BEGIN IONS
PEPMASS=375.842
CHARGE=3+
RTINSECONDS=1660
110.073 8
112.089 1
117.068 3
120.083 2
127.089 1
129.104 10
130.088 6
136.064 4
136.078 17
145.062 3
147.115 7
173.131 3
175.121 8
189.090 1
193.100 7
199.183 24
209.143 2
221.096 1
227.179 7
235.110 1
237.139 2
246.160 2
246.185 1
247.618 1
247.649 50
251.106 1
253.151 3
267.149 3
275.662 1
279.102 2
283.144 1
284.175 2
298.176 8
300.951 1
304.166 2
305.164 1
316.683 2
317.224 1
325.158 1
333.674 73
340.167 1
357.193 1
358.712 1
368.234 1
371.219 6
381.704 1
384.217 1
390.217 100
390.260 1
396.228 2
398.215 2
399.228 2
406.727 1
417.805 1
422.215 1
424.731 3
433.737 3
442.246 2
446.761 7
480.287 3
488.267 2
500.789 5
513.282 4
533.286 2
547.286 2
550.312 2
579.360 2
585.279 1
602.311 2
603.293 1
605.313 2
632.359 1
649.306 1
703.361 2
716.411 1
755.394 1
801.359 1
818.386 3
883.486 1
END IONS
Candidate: SGYDTNGFHK
Conf.: 90%
Modifications: none | Calculated monoisotopic mass: 1124.4887 Da | Matched intensity: 16% | Bonds covered: 7 of 9 | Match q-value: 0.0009 | From protein: Peptidoglycan DD-metalloendopeptidase family protein (RAK27_05035, A0AAW9K439) | Location: 255-264 | Order not fixed by the main ion series: S1-G2, G7-F8
Peak annotations: 110.073 = immonium H | 117.068 = a2 | 120.083 = immonium F | 129.104 = y1-H2O | 130.088 = y1-NH3 | 136.078 = immonium Y | 145.062 = b2 | 147.115 = y1 | 267.149 = y2-NH3 | 284.175 = y2 | 488.267 = y4 | 585.279 = y5-NH3 | 602.311 = y5 | 703.361 = y6 | 801.359 = y7-NH3 | 818.386 = y7

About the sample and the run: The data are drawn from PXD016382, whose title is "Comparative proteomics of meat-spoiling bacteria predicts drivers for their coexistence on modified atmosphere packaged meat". Recorded for this sample: material: bacterial cells; medium: meat simulation medium; time: exponential growth phase. For digestion, trypsin was used. Acquisition details: instrument Q Exactive HF-X, fragmentation HCD.